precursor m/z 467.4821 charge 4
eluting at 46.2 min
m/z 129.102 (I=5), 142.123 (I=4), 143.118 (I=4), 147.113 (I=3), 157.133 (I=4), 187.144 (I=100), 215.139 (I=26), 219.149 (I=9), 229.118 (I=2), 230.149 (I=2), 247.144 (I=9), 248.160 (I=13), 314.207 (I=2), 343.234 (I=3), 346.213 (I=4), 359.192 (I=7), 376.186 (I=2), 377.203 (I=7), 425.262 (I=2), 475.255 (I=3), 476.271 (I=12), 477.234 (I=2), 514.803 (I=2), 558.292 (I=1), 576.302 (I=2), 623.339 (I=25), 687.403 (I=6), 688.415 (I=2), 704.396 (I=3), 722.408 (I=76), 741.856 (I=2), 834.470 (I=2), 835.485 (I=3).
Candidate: ALAEFEEKMNENWKK (0.60)
Annotated peaks: y1 147.113, y11(2+) 741.856, y1-18 129.102, a2 157.133

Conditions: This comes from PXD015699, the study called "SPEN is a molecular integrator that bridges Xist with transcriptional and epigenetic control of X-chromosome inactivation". Derived from Mus musculus. Sample details: material: nuclear extract; extract: GFP-trap immunoprecipitate. Peptides were generated by digestion with trypsin. MS instrument: Q Exactive HF-X | fragmentation: HCD.